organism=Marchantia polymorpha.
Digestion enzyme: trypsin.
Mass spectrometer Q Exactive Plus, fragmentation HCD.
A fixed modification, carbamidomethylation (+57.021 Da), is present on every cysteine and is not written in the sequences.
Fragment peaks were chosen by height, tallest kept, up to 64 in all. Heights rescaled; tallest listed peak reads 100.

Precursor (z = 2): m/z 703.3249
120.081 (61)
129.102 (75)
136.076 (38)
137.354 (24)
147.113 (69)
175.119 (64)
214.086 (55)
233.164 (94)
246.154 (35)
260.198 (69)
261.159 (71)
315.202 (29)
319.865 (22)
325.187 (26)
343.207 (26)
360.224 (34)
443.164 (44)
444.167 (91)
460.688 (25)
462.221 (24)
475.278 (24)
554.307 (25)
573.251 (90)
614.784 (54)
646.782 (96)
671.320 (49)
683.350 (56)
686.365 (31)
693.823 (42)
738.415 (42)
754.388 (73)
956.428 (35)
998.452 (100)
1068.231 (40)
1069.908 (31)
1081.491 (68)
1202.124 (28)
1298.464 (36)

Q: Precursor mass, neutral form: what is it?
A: 1404.635 Da, which is the difference m/z − 1.00728 multiplied by 2.

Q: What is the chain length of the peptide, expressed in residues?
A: The peptide has 13 residues.

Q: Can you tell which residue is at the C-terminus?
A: The residue is lysine (K).

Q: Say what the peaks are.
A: 120.081 (immonium F) | 129.102 (y1-H2O) | 147.113 (y1) | 233.164 (a2) | 261.159 (b2) | 360.224 (y4) | 554.307 (y6) | 573.251 (y11++) | 614.784 (y12-CH4SO++) | 646.782 (y12++) | 683.350 (y7) | 754.388 (y8) | 998.452 (y10) | 1081.491 (y11-CH4SO)

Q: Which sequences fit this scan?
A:
1) IFM[+15.9949]DEAEGHAAAK, 99%

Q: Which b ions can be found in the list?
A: b2.